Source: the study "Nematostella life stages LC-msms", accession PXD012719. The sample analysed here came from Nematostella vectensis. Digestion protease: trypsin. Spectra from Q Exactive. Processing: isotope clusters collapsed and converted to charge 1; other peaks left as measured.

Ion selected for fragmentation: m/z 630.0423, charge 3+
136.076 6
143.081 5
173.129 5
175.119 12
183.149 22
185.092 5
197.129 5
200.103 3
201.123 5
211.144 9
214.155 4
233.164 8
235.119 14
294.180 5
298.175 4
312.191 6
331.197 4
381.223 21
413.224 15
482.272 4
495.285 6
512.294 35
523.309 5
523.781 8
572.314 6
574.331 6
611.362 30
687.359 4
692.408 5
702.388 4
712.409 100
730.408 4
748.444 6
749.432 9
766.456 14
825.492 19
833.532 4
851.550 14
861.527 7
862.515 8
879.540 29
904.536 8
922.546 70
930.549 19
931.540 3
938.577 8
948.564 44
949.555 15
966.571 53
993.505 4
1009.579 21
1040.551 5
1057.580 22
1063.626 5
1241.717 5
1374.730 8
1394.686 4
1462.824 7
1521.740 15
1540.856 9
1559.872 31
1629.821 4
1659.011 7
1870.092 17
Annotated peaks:
173.129	int IS-CO
175.119	y1
183.149	int PI-CO
185.092	int SP
201.123	int IS
211.144	int PI
294.180	int PIT-H2O
298.175	int ISP
312.191	int PIT
413.224	y3
482.272	b4-NH3
512.294	y4
523.309	b10-H2O++
611.362	y5
692.408	b6-NH3
712.409	y6
748.444	b7-H2O
749.432	b7-NH3
766.456	b7
825.492	y7
851.550	a8
861.527	b8-H2O
862.515	b8-NH3
879.540	b8
904.536	y8-H2O
922.546	y8
938.577	a9
948.564	b9-H2O
966.571	b9
1009.579	y9
1063.626	b10
1659.011	y15
Proposed peptides: {"QTLRPIGISPITVVTHR": 0.99}
Chemical formula: C84H146N26O23
Calculated monoisotopic mass: 1887.1054 Da
Error: -0.2 ppm
Explained intensity: 68%
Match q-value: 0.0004
Precursor neutral mass: 1887.105 Da
Order not shown by the fragments: Q1-T2, L3-G7, T15-H16